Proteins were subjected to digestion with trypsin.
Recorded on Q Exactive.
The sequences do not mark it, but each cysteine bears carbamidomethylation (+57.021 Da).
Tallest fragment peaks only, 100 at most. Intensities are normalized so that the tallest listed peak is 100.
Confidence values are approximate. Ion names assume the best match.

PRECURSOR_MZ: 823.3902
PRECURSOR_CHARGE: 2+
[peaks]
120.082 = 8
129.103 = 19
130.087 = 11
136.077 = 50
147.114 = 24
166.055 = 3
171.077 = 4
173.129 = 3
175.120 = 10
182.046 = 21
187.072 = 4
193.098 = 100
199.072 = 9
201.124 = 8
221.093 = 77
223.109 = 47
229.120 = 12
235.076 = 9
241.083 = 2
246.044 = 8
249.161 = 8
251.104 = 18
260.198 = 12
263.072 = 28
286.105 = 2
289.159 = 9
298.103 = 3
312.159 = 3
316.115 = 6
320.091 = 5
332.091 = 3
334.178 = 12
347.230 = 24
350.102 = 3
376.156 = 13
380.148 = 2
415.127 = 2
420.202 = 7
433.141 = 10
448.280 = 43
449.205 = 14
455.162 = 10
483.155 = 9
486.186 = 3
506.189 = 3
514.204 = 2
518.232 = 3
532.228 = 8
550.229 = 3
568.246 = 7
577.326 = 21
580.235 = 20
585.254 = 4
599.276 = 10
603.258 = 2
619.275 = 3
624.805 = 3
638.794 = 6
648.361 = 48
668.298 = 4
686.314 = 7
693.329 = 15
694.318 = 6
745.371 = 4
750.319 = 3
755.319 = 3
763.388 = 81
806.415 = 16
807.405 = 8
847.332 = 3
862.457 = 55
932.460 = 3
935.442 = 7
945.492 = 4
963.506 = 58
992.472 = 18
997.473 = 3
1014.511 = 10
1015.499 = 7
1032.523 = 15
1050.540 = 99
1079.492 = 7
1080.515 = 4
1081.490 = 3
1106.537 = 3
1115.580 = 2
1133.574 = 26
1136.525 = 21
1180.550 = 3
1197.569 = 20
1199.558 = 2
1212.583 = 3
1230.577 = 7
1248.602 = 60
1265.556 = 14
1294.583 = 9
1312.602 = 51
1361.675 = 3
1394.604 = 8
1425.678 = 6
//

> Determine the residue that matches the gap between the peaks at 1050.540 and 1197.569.
The gap comes to 147.029. The residue that fits is methionine (M) with oxidation, residue mass 147.035.

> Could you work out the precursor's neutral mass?
1644.766 Da, which is the difference m/z − 1.00728 multiplied by 2.

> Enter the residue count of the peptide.
15 amino acid residues.

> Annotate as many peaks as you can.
[(147.114, "y1"), (260.198, "y2"), (347.230, "y3"), (448.280, "y4"), (577.326, "y5"), (648.361, "y6"), (763.388, "y7"), (862.457, "y8"), (963.506, "y9"), (1050.540, "y10"), (1197.569, "y11"), (1312.602, "y12"), (1425.678, "y13"), (221.093, "b2"), (334.178, "b3"), (449.205, "b4"), (129.103, "y1-H2O"), (130.087, "y1-NH3"), (745.371, "y7-H2O"), (945.492, "y9-H2O"), (1032.523, "y10-H2O"), (1133.574, "y11-CH4SO"), (1180.550, "y11-NH3"), (1248.602, "y12-CH4SO"), (1294.583, "y12-H2O"), (619.275, "b6-CH4SO"), (193.098, "a2"), (173.129, "int TV-CO"), (187.072, "int DA"), (201.124, "int TV"), (229.120, "int ID"), (235.076, "int M(+15.99)S"), (263.072, "int DM(+15.99)"), (298.103, "int DAE-H2O"), (316.115, "int DAE"), (332.091, "int DM(+15.99)S-H2O"), (350.102, "int DM(+15.99)S"), (376.156, "int IDM(+15.99)"), (136.077, "imm Y")]

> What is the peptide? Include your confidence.
1. GYIDM(+15.99)STVDAETSLK | 0.99

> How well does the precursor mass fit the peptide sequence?
Theoretical m/z 823.3849; mass error +6.4 ppm.

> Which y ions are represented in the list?
y1, y2, y3, y4, y5, y6, y7, y8, y9, y10, y11, y12 and y13.

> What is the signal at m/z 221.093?
The peak at m/z 221.093 belongs to b2, i.e. the first 2 residues (GY), charge 1+.